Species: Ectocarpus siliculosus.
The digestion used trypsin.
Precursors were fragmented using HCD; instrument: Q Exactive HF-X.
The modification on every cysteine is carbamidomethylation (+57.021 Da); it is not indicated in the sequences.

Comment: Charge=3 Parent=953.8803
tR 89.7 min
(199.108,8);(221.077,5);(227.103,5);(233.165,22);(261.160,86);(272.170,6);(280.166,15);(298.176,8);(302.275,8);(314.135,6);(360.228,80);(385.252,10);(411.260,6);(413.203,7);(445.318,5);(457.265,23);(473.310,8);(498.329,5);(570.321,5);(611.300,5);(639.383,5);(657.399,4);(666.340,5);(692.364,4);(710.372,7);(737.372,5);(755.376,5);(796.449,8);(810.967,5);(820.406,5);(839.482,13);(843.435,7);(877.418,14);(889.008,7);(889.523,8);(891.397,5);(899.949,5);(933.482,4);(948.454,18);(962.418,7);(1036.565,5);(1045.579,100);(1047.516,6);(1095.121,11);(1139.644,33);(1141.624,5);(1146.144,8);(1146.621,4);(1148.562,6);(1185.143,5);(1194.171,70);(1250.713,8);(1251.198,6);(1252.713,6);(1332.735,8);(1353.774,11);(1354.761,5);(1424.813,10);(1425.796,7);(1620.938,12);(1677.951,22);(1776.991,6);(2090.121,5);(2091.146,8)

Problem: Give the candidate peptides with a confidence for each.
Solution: LFVLPTVPSEVGPVATLPAKEESILPR
Assignment confidence: 99%

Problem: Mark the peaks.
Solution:
- y20^2, 1045.58
- b2, 261.16
- b3, 360.23
- y23^2, 1194.17
- y10, 1139.64
- y16, 1677.95
- a2, 233.17
- internal-PTV-H2O, 280.17
- y16^2, 839.48
- y15, 1620.94
- y12, 1353.77
- y21^2, 1095.12
- y3, 385.25
- y13, 1424.81
- b4, 473.31
- internal-PT, 199.11
- y24^2, 1250.71
- internal-PTV, 298.18
- internal-VPSE, 413.20
- y17^2, 889.01
- y11, 1252.71
- y2, 272.17
- y17, 1776.99
- internal-PSE, 314.14
- internal-VLPT, 411.26
- a4, 445.32
- y20-H2O^2, 1036.57
- y15^2, 810.97
- y20, 2090.12
- y23-H2O^2, 1185.14
- internal-PTVPSE, 611.30
- y10^2, 570.32

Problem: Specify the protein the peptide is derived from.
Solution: Ribosome biogenesis regulatory protein (Esi_0017_0148, D7FMN3), residues 73 to 99.

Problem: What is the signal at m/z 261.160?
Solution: m/z 261.160 is labelled b2, which refers to the first 2 residues (LF), charge 1+.

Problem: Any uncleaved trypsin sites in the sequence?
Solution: Number missed: 1, directly after K20.

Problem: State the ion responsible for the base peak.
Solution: m/z 1045.579 is identified as y20^2, representing the last 20 residues (PSEVGPVATLPAKEESILPR), charge 2+.